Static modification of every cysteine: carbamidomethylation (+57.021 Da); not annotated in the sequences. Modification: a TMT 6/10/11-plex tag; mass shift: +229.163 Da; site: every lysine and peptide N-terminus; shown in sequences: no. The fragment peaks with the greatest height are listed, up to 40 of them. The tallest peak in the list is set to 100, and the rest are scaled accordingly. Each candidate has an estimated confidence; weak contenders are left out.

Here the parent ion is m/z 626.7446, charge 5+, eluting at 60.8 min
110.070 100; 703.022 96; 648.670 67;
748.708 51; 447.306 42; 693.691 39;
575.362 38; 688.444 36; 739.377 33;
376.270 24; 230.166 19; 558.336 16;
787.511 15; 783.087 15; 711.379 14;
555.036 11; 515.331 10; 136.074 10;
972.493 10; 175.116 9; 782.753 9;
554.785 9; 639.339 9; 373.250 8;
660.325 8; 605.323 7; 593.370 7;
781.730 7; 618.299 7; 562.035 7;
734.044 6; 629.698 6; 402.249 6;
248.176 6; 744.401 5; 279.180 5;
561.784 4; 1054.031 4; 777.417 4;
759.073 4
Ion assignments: 110.070 [imm. H]; 136.074 [imm. Y]; 230.166 [cleaved tag]; 376.270 [y1]; 402.249 [b2]; 447.306 [y2]; 515.331 [b3]; 558.336 [y3-17]; 575.362 [y3]; 648.670 [b13(3+)]; 688.444 [y4]; 703.022 [b14(3+)]; 748.708 [b15(3+)]; 781.730 [b16(3+)]; 787.511 [y5]; 972.493 [b7]; 1054.031 [b14(2+)]
Candidates, best first:
1) TALPNMDREAKEEYHVVIQAK (firm, 99%)
Share of listed intensity explained: 70%; Backbone bonds with an ion: 11 of 20; Precursor neutral mass: 3128.687 Da

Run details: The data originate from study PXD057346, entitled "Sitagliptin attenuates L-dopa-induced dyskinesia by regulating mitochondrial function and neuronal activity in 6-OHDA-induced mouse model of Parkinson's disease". Derived from Mus musculus. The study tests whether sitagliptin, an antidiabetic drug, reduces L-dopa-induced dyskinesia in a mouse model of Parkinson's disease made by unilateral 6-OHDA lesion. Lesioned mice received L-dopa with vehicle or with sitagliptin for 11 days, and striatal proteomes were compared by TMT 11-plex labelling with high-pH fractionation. Recorded for this sample: run type: fraction series; material: striatum; mixed conditions: vehicle + L-dopa and sitagliptin + L-dopa; fraction: fraction 05. Peptides were generated by digestion with trypsin. The instrument was Orbitrap Exploris 240, and the fragmentation method was HCD.